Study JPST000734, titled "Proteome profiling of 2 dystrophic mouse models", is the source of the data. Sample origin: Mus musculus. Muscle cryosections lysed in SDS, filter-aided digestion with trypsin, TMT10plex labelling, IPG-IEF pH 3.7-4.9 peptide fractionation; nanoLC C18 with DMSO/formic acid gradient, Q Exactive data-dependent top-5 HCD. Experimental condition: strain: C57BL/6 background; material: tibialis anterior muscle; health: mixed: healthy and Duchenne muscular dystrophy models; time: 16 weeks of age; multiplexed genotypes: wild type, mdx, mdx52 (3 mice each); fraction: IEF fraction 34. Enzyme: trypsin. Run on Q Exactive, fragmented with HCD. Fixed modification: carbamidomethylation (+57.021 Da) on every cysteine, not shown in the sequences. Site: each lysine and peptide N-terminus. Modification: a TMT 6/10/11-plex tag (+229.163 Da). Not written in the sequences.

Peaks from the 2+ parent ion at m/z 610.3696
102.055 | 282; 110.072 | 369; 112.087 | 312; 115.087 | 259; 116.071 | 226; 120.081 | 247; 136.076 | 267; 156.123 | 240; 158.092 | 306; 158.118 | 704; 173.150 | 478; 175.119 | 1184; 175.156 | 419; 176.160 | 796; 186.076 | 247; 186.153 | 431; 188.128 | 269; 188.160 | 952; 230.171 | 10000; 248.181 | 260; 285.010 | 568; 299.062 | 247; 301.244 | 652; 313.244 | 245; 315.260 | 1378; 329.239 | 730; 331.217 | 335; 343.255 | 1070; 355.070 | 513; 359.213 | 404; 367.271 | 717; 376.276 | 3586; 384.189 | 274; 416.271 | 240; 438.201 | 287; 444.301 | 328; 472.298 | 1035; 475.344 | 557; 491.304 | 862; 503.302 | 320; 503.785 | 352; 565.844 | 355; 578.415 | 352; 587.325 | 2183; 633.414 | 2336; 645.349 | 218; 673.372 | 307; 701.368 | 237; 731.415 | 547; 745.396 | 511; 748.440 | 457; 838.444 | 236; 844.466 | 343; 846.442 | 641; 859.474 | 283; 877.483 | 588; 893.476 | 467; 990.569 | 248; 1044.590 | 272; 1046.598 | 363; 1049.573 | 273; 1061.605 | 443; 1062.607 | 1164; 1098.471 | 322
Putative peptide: IEDGTVK
Probability correct: 55%
Alternatives: LEDTGVK 40%
More than one sequence is compatible with the scan.
Observed mass: 1218.725 Da
Assigned peaks for the first candidate: [(376.276, "y1"), (475.344, "y2"), (633.414, "y4"), (748.440, "y5"), (877.483, "y6"), (343.255, "b1"), (472.298, "b2"), (587.325, "b3"), (745.396, "b5"), (844.466, "b6"), (731.415, "y5-NH3"), (859.474, "y6-H2O"), (315.260, "a1"), (444.301, "a2"), (102.055, "imm E"), (230.171, "cleaved tag")]